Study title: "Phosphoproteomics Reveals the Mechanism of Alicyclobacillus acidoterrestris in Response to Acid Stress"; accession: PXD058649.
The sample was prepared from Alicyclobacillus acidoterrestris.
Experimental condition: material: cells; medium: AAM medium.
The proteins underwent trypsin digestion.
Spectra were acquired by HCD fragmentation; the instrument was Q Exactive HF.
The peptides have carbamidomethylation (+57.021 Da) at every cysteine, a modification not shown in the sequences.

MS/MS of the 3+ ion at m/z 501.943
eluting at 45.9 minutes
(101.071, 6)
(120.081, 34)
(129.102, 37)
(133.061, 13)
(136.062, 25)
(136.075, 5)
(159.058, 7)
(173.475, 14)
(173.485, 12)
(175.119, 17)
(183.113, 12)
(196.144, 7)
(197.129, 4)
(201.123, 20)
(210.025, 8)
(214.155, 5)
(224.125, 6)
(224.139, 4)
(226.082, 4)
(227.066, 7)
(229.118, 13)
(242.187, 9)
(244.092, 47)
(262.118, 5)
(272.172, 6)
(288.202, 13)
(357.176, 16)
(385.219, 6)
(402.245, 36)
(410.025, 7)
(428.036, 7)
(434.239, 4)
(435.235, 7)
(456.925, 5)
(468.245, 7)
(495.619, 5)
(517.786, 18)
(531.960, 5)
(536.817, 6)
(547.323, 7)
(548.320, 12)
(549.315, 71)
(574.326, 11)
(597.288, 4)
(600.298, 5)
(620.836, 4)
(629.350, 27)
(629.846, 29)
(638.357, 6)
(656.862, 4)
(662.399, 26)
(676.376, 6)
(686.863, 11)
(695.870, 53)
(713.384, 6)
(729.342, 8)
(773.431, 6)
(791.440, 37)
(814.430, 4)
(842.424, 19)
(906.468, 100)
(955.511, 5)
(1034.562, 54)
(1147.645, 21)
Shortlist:
#1 IDQLKDELFNLR	99%
Modified residues: none; Theoretical neutral mass: 1502.8093 Da; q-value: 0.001; Source protein: Large ribosomal subunit protein uL29 (rpmC, T0D2W3); Protein positions: 18-29; Measured neutral mass: 1502.807 Da; Order taken from the database: none
Identified fragments: immonium Q = 101.07; immonium F = 120.08; y1+ = 175.12; a2+ = 201.12; b2+ = 229.12; int(LK) = 242.19; int(DQ) = 244.09; int(FN) = 262.12; y2+ = 288.20; b3+ = 357.18; y3-NH3+ = 385.22; y3+ = 402.25; y8++ = 517.79; y4+ = 549.32; y9++ = 574.33; b10-NH3++ = 600.30; y10-H2O++ = 629.35; y10-NH3++ = 629.85; y10++ = 638.36; y5+ = 662.40; y11-H2O++ = 686.86; y11++ = 695.87; b6+ = 713.38; y6-H2O+ = 773.43; y6+ = 791.44; a7+ = 814.43; b7+ = 842.42; y7+ = 906.47; b8+ = 955.51; y8+ = 1034.56; y9+ = 1147.65